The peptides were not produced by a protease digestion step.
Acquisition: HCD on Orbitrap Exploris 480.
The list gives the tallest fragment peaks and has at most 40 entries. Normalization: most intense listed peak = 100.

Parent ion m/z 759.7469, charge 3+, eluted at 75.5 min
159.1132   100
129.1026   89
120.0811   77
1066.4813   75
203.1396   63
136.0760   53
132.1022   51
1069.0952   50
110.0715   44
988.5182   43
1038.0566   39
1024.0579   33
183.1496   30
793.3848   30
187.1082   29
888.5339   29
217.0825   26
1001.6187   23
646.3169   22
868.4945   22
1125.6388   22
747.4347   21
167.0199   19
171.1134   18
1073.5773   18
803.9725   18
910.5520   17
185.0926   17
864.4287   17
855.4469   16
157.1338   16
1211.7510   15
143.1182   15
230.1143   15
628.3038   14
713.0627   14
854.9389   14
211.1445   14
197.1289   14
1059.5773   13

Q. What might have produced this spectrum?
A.
#1 RTATESFASDPILYRPVAVAL (confidence 99%)

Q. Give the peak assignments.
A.
- imm. F, 120.08
- y1, 132.10
- imm. Y, 136.08
- VA-CO internal, 143.12
- VA internal, 171.11
- PI-CO internal, 183.15
- PV internal, 197.13
- y2, 203.14
- PI internal, 211.14
- ES internal, 217.08
- b6-H2O, 628.30
- b6, 646.32
- b7, 793.38
- b15++, 854.94
- b15++ iso1, 855.45
- b8, 864.43
- y8, 888.53
- b18++, 988.52
- y9, 1001.62
- b19++, 1038.06
- b10, 1066.48
- b20++, 1073.58
- y11, 1211.75